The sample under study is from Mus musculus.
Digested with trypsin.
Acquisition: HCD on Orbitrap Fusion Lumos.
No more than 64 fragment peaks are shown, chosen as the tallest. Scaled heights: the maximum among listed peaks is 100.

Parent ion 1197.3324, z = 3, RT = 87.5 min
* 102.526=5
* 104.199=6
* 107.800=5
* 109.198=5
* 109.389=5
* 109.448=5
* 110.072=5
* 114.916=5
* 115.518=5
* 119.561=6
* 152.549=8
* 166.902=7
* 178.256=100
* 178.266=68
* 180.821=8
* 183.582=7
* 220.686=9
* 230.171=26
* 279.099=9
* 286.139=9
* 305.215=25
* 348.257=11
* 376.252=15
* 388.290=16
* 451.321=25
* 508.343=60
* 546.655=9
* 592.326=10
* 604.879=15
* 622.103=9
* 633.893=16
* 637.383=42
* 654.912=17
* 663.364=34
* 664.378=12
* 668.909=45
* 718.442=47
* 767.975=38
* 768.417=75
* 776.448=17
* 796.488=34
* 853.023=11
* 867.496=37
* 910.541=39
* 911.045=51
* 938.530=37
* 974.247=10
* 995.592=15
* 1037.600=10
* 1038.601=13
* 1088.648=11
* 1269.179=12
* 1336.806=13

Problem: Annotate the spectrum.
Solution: y4 at 768.417, y2 at 508.343, b13^2 isotope at 911.045, b9^2 at 718.442, b8^2 at 668.909, y3 at 637.383, b13^2 at 910.541, b10^2 at 767.975, y5 at 867.496, y6 at 938.530, b4 at 663.364, b11^2 at 796.488, y1 at 451.321, whole tag at 305.215, b5 at 776.448, b1 at 376.252, b6^2 at 604.879, b15^2 at 995.592, b8 at 1336.806, y7 isotope at 1038.601, a1 at 348.257, b12^2 at 853.023, y7 at 1037.600, b3 at 592.326, int(GID) at 286.139

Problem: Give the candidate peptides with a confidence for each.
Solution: (+304.21)-ASEAIK(+304.21)GAVVGIDLGTTNSC(+57.02)VAVMEGK(+304.21)
Confidence: 0.99